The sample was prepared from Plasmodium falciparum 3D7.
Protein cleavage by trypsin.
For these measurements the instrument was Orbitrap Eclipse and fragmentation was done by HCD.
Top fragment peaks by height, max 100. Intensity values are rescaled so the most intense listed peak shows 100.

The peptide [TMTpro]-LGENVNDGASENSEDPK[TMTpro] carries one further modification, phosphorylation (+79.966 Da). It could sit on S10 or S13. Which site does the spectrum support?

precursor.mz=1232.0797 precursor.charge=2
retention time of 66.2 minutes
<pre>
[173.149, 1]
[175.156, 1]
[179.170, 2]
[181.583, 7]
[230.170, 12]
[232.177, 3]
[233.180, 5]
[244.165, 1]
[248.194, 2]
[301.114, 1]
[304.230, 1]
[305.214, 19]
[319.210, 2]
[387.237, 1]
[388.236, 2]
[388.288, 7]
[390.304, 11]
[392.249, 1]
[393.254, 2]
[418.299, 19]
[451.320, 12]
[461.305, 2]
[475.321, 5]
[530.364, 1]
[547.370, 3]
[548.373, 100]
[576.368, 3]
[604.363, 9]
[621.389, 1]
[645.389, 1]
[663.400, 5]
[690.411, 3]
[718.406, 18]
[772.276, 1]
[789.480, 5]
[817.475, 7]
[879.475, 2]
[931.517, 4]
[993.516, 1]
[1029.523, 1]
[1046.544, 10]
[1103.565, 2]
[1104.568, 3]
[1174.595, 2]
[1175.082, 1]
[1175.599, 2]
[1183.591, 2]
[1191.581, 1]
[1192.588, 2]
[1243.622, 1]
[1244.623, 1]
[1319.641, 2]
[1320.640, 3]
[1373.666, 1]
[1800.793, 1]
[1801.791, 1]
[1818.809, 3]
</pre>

A modification at S10 accounts for y5 at 879.475 and y6 at 993.516, whereas one at S13 does not. site: S10 | peptide: [TMTpro]-LGENVNDGAS[Phospho]ENSEDPK[TMTpro].

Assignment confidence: 99%
Peaks accounted for: y2 at 548.373, cleaved tag at 305.214, b1 at 418.299, b4 at 718.406, y1 at 451.320, a1 at 390.304, b7 at 1046.544, b3 at 604.363, b5 at 817.475, b2 at 475.321, y3 at 663.400, a5 at 789.480, b6 at 931.517, a3 at 576.368, y10-H3PO4 M+1 at 1320.640, a4 at 690.411, b8 M+1 at 1104.568, b9 M+1 at 1175.599, b9 at 1174.595, b8 at 1103.565, y5 at 879.475, y10-H3PO4 at 1319.641, internal GEN at 301.114, b10-H3PO4 M+1 at 1244.623, y6 at 993.516, y3-H2O at 645.389, b10-H3PO4 at 1243.622, b7-NH3 at 1029.523, y2-H2O at 530.364, y8-H3PO4 at 1191.581